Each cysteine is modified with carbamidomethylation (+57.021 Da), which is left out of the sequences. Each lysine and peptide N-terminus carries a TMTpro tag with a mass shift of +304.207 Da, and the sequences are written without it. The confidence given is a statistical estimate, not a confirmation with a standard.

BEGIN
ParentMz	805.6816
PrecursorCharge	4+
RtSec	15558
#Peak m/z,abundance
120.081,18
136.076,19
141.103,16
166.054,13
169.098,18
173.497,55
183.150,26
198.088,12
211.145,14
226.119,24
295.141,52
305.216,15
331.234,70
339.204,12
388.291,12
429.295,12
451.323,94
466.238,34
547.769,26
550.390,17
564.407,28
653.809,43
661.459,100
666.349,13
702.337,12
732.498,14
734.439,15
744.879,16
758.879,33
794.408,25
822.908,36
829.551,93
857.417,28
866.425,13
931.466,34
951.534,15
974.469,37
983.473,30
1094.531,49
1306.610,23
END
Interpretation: MTEQHYPDPIQSFSPQSIPAPLK
Estimated confidence: 99%
Other contenders: -
Modified residues: only the fixed ones; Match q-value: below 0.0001; Protein: Phosphoribosylformylglycinamidine synthase (Pfas, Q5SUR0); Location: 149-171
Ions assigned: 451.323 y1+ +K, 564.407 y2+ +L, 661.459 y3+ +P, 331.234 y3++, 732.498 y4+ +A, 829.551 y5+ +P, 666.349 b3+ +MTE, 794.408 b4+ +Q, 931.466 b5+ +H, 466.238 b5++, 1094.531 b6+ +Y, 547.769 b6++, 1306.610 b8+ +PD, 653.809 b8++, 702.337 b9++ +P, 758.879 b10++ +I, 822.908 b11++ +Q, 866.425 b12++ +S, 983.473 b14++ +FS, 857.417 b12-H2O++, 974.469 b14-H2O++, 141.103 int(PA-CO), 169.098 int(PA), 183.150 int(PI-CO), 211.145 int(PI), 226.119 int(PQ), 339.204 int(PIQ), 120.081 Imm-F, 136.076 Imm-Y, 305.216 intact tag

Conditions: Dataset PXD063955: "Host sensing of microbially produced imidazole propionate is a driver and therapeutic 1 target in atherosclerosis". In terms of species, the sample is from Mus musculus. The protease used was trypsin. Acquisition details: instrument Orbitrap Fusion, fragmentation HCD.